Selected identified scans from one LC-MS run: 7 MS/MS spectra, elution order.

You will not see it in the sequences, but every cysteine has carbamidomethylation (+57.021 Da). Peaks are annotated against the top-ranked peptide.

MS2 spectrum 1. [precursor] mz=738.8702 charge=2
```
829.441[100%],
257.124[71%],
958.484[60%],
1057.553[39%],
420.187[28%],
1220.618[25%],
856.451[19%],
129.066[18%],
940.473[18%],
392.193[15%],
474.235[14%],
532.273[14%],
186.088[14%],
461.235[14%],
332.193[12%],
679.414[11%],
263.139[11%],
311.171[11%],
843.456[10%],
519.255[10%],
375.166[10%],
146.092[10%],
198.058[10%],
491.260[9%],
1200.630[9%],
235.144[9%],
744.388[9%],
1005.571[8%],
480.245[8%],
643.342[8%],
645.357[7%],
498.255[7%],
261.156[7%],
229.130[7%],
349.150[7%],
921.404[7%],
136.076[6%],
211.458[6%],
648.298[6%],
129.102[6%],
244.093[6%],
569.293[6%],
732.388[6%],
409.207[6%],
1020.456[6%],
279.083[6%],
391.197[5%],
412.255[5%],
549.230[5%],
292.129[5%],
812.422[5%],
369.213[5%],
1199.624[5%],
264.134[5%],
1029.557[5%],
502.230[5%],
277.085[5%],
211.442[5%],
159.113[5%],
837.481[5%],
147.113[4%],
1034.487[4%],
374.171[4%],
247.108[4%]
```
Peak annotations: 147.113 = y1 +K, 261.156 = y2 +N, 332.193 = y3 +A, 461.235 = y4 +E, 532.273 = y5 +A, 645.357 = y6 +L, 732.388 = y7 +S, 829.441 = y8 +P, 958.484 = y9 +E, 1057.553 = y10 +V, 1220.618 = y11 +Y, 129.066 = b2 +AG, 257.124 = b3 +Q, 420.187 = b4 +Y, 519.255 = b5 +V, 648.298 = b6 +E, 129.102 = y1-H2O, 812.422 = y8-NH3, 940.473 = y9-H2O, 502.230 = b5-NH3, 229.130 = a3, 392.193 = a4, 491.260 = a5, 186.088 = internal GQ, 235.144 = internal YV-CO, 263.139 = internal YV, 264.134 = internal QY-CO, 292.129 = internal QY, 349.150 = internal GQY, 369.213 = internal PSLA, 391.197 = internal QYV, 498.255 = internal PSLAE, 569.293 = internal PSLAEA, 136.076 = imm Y
First choice: AGQYVEPSLAEANK [very high, 99%]
Theoretical neutral mass: 1475.7256 Da

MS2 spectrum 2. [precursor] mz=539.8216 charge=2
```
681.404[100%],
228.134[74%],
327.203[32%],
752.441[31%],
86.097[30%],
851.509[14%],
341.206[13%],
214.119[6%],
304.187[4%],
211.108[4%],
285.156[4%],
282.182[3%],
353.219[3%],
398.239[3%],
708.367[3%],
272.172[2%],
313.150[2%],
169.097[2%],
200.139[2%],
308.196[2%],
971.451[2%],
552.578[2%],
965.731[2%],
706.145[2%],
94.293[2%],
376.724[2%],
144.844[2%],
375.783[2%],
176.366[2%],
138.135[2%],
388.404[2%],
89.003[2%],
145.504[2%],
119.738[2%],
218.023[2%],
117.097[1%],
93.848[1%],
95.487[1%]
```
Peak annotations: 272.172 = y2 +PR, 681.404 = y6, 341.206 = y6^2, 752.441 = y7 +A, 376.724 = y7^2, 851.509 = y8 +V, 228.134 = b2 +LN, 327.203 = b3 +V, 398.239 = b4 +A, 211.108 = b2-NH3, 200.139 = a2, 169.097 = internal AP, 214.119 = internal NV, 282.182 = internal PAI, 285.156 = internal NVA, 353.219 = internal APAI, 86.097 = imm L/I
First choice: LNVAPAIQPR [high, 90%]
Theoretical neutral mass: 1077.6295 Da

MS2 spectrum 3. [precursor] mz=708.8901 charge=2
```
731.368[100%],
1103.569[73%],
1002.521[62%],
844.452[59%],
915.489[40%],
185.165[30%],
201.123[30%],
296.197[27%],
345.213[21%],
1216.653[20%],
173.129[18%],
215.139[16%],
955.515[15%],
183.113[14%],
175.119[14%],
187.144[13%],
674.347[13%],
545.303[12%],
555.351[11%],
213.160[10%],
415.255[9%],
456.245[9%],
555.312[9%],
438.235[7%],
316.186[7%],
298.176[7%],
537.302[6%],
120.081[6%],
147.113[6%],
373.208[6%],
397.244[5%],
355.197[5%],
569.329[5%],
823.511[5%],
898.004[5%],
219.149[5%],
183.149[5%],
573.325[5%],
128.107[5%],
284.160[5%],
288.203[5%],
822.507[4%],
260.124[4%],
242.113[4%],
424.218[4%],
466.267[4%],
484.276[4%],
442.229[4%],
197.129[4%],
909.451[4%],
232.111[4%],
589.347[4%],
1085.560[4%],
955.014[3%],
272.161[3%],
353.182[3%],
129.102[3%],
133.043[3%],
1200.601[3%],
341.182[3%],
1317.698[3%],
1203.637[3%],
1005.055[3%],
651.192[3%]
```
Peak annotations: 175.119 = y1 +R, 288.203 = y2 +L, 545.303 = y4 +EQ, 674.347 = y5 +E, 731.368 = y6 +G, 844.452 = y7 +L, 915.489 = y8 +A, 1002.521 = y9 +S, 1103.569 = y10 +T, 1216.653 = y11 +I, 1317.698 = y12 +T, 201.123 = b2 +VT, 415.255 = b4 +IT, 573.325 = b6 +SA, 1085.560 = y10-H2O, 183.113 = b2-H2O, 296.197 = b3-H2O, 397.244 = b4-H2O, 484.276 = b5-H2O, 555.312 = b6-H2O, 173.129 = a2, 187.144 = internal TI-CO, 197.129 = internal TI-H2O, 215.139 = internal TI, 242.113 = internal TSA-H2O, 260.124 = internal TSA, 272.161 = internal SAL, 298.176 = internal TIT-H2O, 316.186 = internal TIT, 373.208 = internal ITSA
First choice: VTITSALGEEQLR [very high, 99%]
Theoretical neutral mass: 1415.7620 Da

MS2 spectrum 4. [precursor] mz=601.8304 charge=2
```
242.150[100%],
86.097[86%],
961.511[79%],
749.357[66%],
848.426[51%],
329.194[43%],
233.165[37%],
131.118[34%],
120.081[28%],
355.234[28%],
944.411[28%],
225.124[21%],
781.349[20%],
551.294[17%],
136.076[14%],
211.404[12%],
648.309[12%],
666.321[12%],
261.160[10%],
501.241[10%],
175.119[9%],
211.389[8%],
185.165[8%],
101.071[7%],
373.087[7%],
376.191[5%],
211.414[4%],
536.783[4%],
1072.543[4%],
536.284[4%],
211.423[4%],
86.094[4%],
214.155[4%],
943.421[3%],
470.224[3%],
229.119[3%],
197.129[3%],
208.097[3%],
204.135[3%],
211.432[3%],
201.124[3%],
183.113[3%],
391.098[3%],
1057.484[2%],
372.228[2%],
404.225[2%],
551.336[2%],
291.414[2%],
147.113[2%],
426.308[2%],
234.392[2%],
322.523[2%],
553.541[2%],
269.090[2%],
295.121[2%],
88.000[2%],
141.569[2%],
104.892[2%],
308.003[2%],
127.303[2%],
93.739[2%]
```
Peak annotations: 175.119 = y1 +R, 329.194 = y3 +GP, 501.241 = y5 +GD, 648.309 = y6 +F, 749.357 = y7 +T, 848.426 = y8 +V, 961.511 = y9 +L, 242.150 = b2 +LQ, 355.234 = b3 +L, 1072.543 = y10-NH3, 536.284 = y10-H2O^2, 225.124 = b2-NH3, 214.155 = a2, 183.113 = internal VT-H2O, 201.124 = internal VT, 86.097 = imm L/I, 101.071 = imm Q, 120.081 = imm F, 536.783 = y10-H2O^2 iso1
First choice: LQLVTFGDGPR [very high, 99%]
Theoretical neutral mass: 1201.6455 Da

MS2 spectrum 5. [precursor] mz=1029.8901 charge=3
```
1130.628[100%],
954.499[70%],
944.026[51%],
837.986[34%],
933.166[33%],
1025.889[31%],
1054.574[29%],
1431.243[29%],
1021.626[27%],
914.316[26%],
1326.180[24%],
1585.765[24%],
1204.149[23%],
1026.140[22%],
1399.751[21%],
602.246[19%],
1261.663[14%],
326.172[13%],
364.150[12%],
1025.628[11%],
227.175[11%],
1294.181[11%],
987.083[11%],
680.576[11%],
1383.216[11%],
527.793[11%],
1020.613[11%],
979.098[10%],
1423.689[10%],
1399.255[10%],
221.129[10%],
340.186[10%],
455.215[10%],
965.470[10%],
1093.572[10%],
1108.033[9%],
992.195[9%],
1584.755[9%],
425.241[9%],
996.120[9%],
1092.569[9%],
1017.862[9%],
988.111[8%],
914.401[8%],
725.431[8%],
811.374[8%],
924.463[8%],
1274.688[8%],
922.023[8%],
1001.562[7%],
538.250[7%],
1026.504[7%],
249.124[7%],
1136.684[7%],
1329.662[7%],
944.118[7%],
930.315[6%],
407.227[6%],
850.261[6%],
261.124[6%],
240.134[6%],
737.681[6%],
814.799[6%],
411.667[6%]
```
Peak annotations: 725.431 = y7, 1136.684 = y11, 837.986 = y16^2, 944.026 = y18^2 +PD, 1130.628 = y21^2 +PYL, 1204.149 = y22^2 +M[Oxidation], 1261.663 = y23^2 +D, 1326.180 = y24^2 +E, 1431.243 = y26^2 +PI, 954.499 = y26^3, 992.195 = y27^3 +L, 227.175 = b2 +IL, 221.129 = y4-NH3^2, 1294.181 = y24-CH4SO^2, 1399.255 = y26-CH4SO^2, 326.172 = internal LPD, 340.186 = internal PIE, 455.215 = internal PIED, 602.246 = internal PIEDM[Oxidation], 1399.751 = y26-CH4SO^2 iso1
First choice: ILPIEDM[Oxidation]PYLPDGRPIDIALNPLGVPSR [high, 90%]
Theoretical neutral mass: 3086.6474 Da

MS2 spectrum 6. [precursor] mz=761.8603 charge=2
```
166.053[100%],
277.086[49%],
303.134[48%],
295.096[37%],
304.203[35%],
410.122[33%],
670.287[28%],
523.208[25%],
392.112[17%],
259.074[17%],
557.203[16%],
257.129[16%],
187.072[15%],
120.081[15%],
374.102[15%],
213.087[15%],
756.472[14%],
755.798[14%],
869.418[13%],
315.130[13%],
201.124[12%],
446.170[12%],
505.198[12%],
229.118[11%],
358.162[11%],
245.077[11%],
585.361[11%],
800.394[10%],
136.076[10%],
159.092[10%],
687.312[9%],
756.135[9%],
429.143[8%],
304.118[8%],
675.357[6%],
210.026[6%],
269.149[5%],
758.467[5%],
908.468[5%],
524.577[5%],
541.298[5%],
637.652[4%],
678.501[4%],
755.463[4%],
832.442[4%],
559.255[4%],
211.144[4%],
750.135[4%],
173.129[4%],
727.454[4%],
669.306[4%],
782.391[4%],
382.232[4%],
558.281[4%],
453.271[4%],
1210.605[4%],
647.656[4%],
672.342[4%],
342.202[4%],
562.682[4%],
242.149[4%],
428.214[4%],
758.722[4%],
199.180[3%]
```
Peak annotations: 166.053 = y1 +M[Oxidation], 295.096 = y2 +E, 410.122 = y3 +D, 523.208 = y4 +L, 446.170 = b4, 687.312 = b6 +QL, 800.394 = b7 +L, 277.086 = y2-H2O, 392.112 = y3-H2O, 505.198 = y4-H2O, 429.143 = b4-NH3, 557.203 = b5-NH3, 669.306 = b6-H2O, 670.287 = b6-NH3, 782.391 = b7-H2O, 869.418 = b8-H2O, 1210.605 = b11-H2O, 173.129 = internal LS-CO, 187.072 = internal GE, 201.124 = internal LS, 229.118 = internal LD, 242.149 = internal QL, 245.077 = internal DE, 315.130 = internal GEQ, 342.202 = internal ILD, 358.162 = internal LDE, 428.214 = internal GEQL
First choice: QMGEQLLSILDEM[Oxidation] [very high, 99%]
Theoretical neutral mass: 1521.7055 Da

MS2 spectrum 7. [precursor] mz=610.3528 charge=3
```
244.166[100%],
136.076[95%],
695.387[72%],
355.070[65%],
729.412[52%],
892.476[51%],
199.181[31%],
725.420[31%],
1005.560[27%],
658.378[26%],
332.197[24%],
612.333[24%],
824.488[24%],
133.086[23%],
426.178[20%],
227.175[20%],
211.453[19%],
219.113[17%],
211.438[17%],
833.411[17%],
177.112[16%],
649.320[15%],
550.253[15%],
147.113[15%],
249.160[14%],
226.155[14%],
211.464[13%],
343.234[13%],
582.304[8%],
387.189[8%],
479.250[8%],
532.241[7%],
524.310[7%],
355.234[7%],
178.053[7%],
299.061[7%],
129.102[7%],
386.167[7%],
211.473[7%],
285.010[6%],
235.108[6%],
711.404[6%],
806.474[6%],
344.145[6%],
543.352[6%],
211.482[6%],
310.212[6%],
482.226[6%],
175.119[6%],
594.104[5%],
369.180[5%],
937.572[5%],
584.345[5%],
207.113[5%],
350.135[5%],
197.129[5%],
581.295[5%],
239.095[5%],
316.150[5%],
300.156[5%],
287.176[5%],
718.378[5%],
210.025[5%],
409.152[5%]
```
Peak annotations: 147.113 = y1 +K, 244.166 = y2 +P, 343.234 = y3 +V, 543.352 = y5 +SL, 658.378 = y6 +D, 729.412 = y7 +A, 892.476 = y8 +Y, 1005.560 = y9 +L, 227.175 = b2 +LL, 355.234 = b3 +Q, 612.333 = b6 +AAD, 725.420 = b7 +L, 824.488 = b8 +V, 937.572 = b9 +L, 129.102 = y1-H2O, 226.155 = y2-H2O, 711.404 = y7-H2O, 806.474 = b8-H2O, 199.181 = a2, 197.129 = internal VP, 207.113 = internal YA-CO, 235.108 = internal YA, 300.156 = internal ADL, 310.212 = internal LVP, 316.150 = internal DSL, 350.135 = internal YAD, 386.167 = internal QAAD, 387.189 = internal ADSL, 136.076 = imm Y
First choice: LLQAADLVLYADSLVPK [very high, 99%]
Theoretical neutral mass: 1828.0346 Da

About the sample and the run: The sample was prepared from Synechocystis sp. PCC 6803 substr. GT-I. The study asks why oscillating transcription under day-night cycles does not translate into oscillating protein levels in cyanobacteria. Synechocystis sp. PCC 6803 was grown in a turbidostat photobioreactor under an artificial sinusoidal day-night light regime and sampled at five diurnal time points in duplicate. The runs are the shotgun proteomics layer of a transcriptome, translatome and proteome comparison. Sample conditions: strain: PCC 6803 substrain GT-I; material: cells; medium: BG-11; setting: turbidostat photobioreactor, artificial day-night light regime, 7% CO2. Digested with trypsin. Instrument: Q Exactive HF (fragmentation by HCD).